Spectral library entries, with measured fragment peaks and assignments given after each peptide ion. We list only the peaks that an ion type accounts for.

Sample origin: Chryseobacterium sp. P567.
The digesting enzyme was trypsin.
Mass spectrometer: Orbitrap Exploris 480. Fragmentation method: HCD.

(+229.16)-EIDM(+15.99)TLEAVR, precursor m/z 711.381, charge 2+
mz 175.119 intens 0.12 (y1)
mz 230.170 intens 0.17 (cleaved tag)
mz 257.161 intens 0.02 (y2-NH3)
mz 331.217 intens 0.02 (a1)
mz 345.225 intens 0.05 (y3)
mz 359.213 intens 0.07 (b1)
mz 444.303 intens 0.03 (a2)
mz 559.328 intens 0.06 (a3)
mz 587.327 intens 0.08 (b3)
mz 670.366 intens 0.03 (b4-CH4SO)
mz 679.376 intens 1.00 (precursor-CH4SO++)
mz 771.434 intens 0.09 (y7-CH4SO)
mz 835.406 intens 0.02 (b5)
mz 884.491 intens 0.03 (b6-CH4SO)
mz 886.458 intens 0.02 (y8-CH4SO)
mz 999.547 intens 0.04 (y9-CH4SO)
mz 1013.533 intens 0.04 (b7-CH4SO)
mz 1084.572 intens 0.04 (b8-CH4SO)
ID confidence: 99%

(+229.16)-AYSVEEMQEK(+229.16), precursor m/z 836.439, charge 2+
mz 230.170 intens 1.00 (cleaved tag)
mz 273.212 intens 0.24 (a1)
mz 301.207 intens 0.52 (b1)
mz 376.275 intens 0.45 (y1)
mz 436.275 intens 0.11 (a2)
mz 464.270 intens 0.32 (b2)
mz 505.318 intens 0.25 (y2)
mz 523.306 intens 0.08 (a3)
mz 551.302 intens 0.38 (b3)
mz 616.349 intens 0.05 (y3-NH3)
mz 622.375 intens 0.10 (a4)
mz 632.360 intens 0.07 (b4-H2O)
mz 633.376 intens 0.21 (y3)
mz 650.370 intens 0.21 (b4)
mz 751.415 intens 0.06 (a5)
mz 764.416 intens 0.29 (y4)
mz 779.412 intens 0.33 (b5)
mz 827.430 intens 0.22 (precursor-H2O++)
mz 880.461 intens 0.07 (a6)
mz 893.458 intens 0.25 (y5)
mz 908.454 intens 0.42 (b6)
mz 1022.501 intens 0.34 (y6)
mz 1039.495 intens 0.21 (b7)
mz 1121.571 intens 0.18 (y7)
mz 1167.554 intens 0.18 (b8)
mz 1208.602 intens 0.29 (y8)
mz 1296.597 intens 0.18 (b9)
mz 1371.665 intens 0.30 (y9)
ID confidence: 99%

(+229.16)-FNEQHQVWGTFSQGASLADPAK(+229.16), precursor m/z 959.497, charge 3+
mz 110.071 intens 0.09 (imm(H))
mz 120.080 intens 0.03 (imm(F))
mz 230.170 intens 0.10 (cleaved tag)
mz 376.275 intens 0.17 (y1)
mz 443.224 intens 0.12 (b5++)
mz 447.312 intens 0.05 (y2)
mz 507.253 intens 0.48 (b6++)
mz 544.365 intens 1.00 (y3)
mz 556.787 intens 0.28 (b7++)
mz 620.323 intens 0.06 (b3)
mz 649.827 intens 0.05 (b8++)
mz 659.391 intens 0.15 (y4)
mz 678.338 intens 0.10 (b9++)
mz 719.856 intens 0.12 (b10-H2O++)
mz 728.859 intens 0.04 (b10++)
mz 730.429 intens 0.15 (y5)
mz 748.381 intens 0.19 (b4)
mz 836.905 intens 0.03 (b12-H2O++)
mz 837.405 intens 0.04 (b12-NH3++)
mz 843.512 intens 0.06 (y6)
mz 845.911 intens 0.03 (b12++)
mz 857.447 intens 0.03 (a5)
mz 885.439 intens 0.15 (b5)
mz 930.543 intens 0.10 (y7)
mz 938.450 intens 0.03 (b14++)
mz 985.501 intens 0.03 (a6)
mz 1001.584 intens 0.04 (y8)
mz 1008.979 intens 0.03 (b16-NH3++)
mz 1013.497 intens 0.17 (b6)
mz 1058.602 intens 0.10 (y9)
mz 1112.567 intens 0.15 (b7)
mz 1273.693 intens 0.05 (y11)
mz 1298.647 intens 0.04 (b8)
ID confidence: 99%

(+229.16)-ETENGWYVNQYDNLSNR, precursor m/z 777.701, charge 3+
mz 136.076 intens 1.00 (imm(Y))
mz 159.092 intens 0.72 (imm(W))
mz 175.119 intens 0.11 (y1)
mz 230.170 intens 0.11 (cleaved tag)
mz 243.109 intens 0.08 (internal NQ)
mz 289.162 intens 0.05 (y2)
mz 359.213 intens 0.07 (b1)
mz 376.194 intens 0.15 (y3)
mz 489.278 intens 0.07 (y4)
mz 589.304 intens 0.13 (b3)
mz 603.321 intens 0.33 (y5)
mz 703.346 intens 0.17 (b4)
mz 718.348 intens 0.24 (y6)
mz 732.373 intens 0.05 (a5)
mz 760.367 intens 0.78 (b5)
mz 881.411 intens 0.30 (y7)
mz 918.451 intens 0.31 (a6)
mz 946.446 intens 0.59 (b6)
mz 992.444 intens 0.07 (y8-NH3)
mz 1009.469 intens 0.13 (y8)
mz 1081.516 intens 0.06 (a7)
mz 1106.487 intens 0.12 (y9-NH3)
mz 1109.510 intens 0.26 (b7)
mz 1123.513 intens 0.33 (y9)
mz 1205.557 intens 0.06 (y10-NH3)
mz 1208.578 intens 0.06 (b8)
mz 1222.581 intens 0.12 (y10)
ID confidence: 99%

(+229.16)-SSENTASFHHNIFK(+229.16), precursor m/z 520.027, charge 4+
mz 110.071 intens 0.95 (imm(H))
mz 120.081 intens 0.30 (imm(F))
mz 230.170 intens 0.24 (cleaved tag)
mz 252.109 intens 0.13 (internal HN)
mz 275.125 intens 0.12 (internal HH)
mz 285.135 intens 0.07 (internal FH)
mz 317.202 intens 0.11 (b1)
mz 354.156 intens 0.11 (internal SFH-H2O)
mz 372.166 intens 0.21 (internal SFH)
mz 376.240 intens 0.06 (a2)
mz 376.275 intens 0.58 (y1)
mz 386.224 intens 0.14 (b2-H2O)
mz 404.234 intens 0.36 (b2)
mz 444.269 intens 0.27 (y5++)
mz 481.230 intens 0.08 (b11+++)
mz 505.282 intens 0.20 (a3)
mz 509.225 intens 0.07 (internal SFHH)
mz 512.797 intens 0.21 (y6++)
mz 523.344 intens 1.00 (y2)
mz 533.277 intens 0.84 (b3)
mz 619.324 intens 0.07 (a4)
mz 621.337 intens 0.07 (y8-NH3++)
mz 629.848 intens 0.27 (y8++)
mz 636.428 intens 0.30 (y3)
mz 647.319 intens 0.74 (b4)
mz 665.368 intens 0.18 (y9++)
mz 730.355 intens 0.11 (b5-H2O)
mz 748.366 intens 0.16 (b5)
mz 750.470 intens 0.62 (y4)
mz 887.529 intens 0.35 (y5)
ID confidence: 99%